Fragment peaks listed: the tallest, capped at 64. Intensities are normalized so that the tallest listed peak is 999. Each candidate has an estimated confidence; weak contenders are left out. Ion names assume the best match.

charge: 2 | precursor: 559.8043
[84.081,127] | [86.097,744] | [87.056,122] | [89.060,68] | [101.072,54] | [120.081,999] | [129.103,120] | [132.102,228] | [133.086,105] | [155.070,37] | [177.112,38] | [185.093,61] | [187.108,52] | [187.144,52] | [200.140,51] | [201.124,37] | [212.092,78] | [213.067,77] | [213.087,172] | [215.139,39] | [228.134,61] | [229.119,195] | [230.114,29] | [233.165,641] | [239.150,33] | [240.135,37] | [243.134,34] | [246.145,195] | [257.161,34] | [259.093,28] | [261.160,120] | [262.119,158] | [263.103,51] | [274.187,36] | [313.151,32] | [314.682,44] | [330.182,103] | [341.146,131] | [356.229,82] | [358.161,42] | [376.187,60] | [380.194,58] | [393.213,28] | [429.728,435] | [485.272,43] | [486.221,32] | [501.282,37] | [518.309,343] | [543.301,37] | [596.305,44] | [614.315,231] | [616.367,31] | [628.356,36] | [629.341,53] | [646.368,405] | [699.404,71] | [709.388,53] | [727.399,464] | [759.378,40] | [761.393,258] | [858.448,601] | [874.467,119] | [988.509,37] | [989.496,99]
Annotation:
274.187 → y2
518.309 → y4
646.368 → y5
761.393 → y6
858.448 → y7
429.728 → y7^2
261.160 → b2
257.161 → y2-17
501.282 → y4-17
629.341 → y5-17
233.165 → a2
185.093 → internal PD-28
213.087 → internal PD
341.146 → internal PDQ
86.097 → Imm-L/I
101.072 → Imm-Q
120.081 → Imm-F
Assignment: FIPDQPFRV, firm, 99%
Modifications: none; Formula: C54H79N13O13; Calculated monoisotopic mass: 1117.5920 Da; Mass error: +1.8 ppm; Explained intensity: 57%; Backbone bonds with an ion: 5 of 8; Measured neutral mass: 1117.594 Da; Order not fixed by the main ion series: F1-I2, P6-F7, R8-V9

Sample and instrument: The sample is from Homo sapiens. Sample conditions: strain: HAP1; material: cultured cells; extract: HLA class I immunopeptides (W6/32 immunoprecipitation). No protease digestion was performed before the peptides were measured. Which instrument and fragmentation? Q Exactive HF and HCD.